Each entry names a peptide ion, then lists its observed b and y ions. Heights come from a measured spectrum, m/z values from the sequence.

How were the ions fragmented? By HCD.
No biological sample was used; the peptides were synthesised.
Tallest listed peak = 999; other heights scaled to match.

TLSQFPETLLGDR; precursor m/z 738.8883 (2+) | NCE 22
175.119   20 <y1>
215.139   180 <b2>
302.171   50 <b3>
347.167   80 <y3>
430.230   100 <b4>
450.743   30 <y8++>
460.251   50 <y4>
524.277   70 <y9++>
573.336   30 <y5>
577.298   280 <b5>
588.306   50 <y10++>
631.822   340 <y11++>
674.383   30 <y6>
688.364   20 <y12++>
803.426   30 <y7>
900.479   999 <y8>
1017.525   10 <b9>
1047.547   330 <y9>
1130.609   20 <b10>
1175.605   60 <y10>
1262.638   210 <y11>

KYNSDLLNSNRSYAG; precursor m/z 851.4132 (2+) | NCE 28
292.166   399 <b2>
608.267   599 <b5>
721.352   200 <b6>
754.348   599 <y7>
778.379   599 <b13++>
813.897   599 <b14++>
834.436   399 <b7>
868.391   999 <y8>
981.475   799 <y9>
1094.559   799 <y10>
1209.586   200 <y11>
1296.618   399 <y12>
1410.661   599 <y13>

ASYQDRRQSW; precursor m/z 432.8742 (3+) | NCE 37
159.076   130 <b2>
205.097   140 <y1>
292.129   160 <y2>
366.699   539 <y5++>
424.212   100 <y6++>
439.217   30 <b7++>
488.241   210 <y7++>
569.773   509 <y8++>
576.289   50 <y4>
613.289   999 <y9++>

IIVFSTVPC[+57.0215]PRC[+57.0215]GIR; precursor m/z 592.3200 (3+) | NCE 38
175.119   689 <y1>
227.175   719 <b2>
326.244   80 <b3>
508.250   360 <y8++>
557.784   120 <y9++>
608.308   170 <y10++>
651.824   679 <y11++>
725.358   859 <y12++>
758.409   130 <y6>
774.892   999 <y13++>
831.434   80 <y14++>
1015.492   240 <y8>

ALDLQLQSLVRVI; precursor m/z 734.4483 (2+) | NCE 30
132.102   289 <y1>
185.128   302 <b2>
300.155   999 <b3>
387.271   500 <y3>
413.239   197 <b4>
486.340   263 <y4>
541.298   315 <b5>
599.424   131 <y5>
619.367   92 <b11++>
654.382   184 <b6>
686.456   513 <y6>
814.515   776 <y7>
927.599   894 <y8>
1055.657   526 <y9>
1168.741   118 <y10>
1283.768   171 <y11>

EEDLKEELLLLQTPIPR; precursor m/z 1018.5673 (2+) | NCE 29
175.119   50 <y1>
259.092   40 <b2>
272.172   240 <y2>
374.119   320 <b3>
482.309   340 <y4>
487.203   110 <b4>
583.356   390 <y5>
615.298   80 <b5>
711.415   569 <y6>
744.341   210 <b6>
775.469   370 <y13++>
824.499   869 <y7>
832.011   210 <y14++>
873.384   180 <b7>
889.525   90 <y15++>
937.583   889 <y8>
986.468   270 <b8>
1050.667   659 <y9>
1099.552   270 <b9>
1163.751   500 <y10>
1212.636   210 <b10>
1292.794   549 <y11>
1325.720   170 <b11>
1421.836   999 <y12>
1453.778   110 <b12>
1549.931   190 <y13>
1554.826   50 <b13>
1764.963   30 <b15>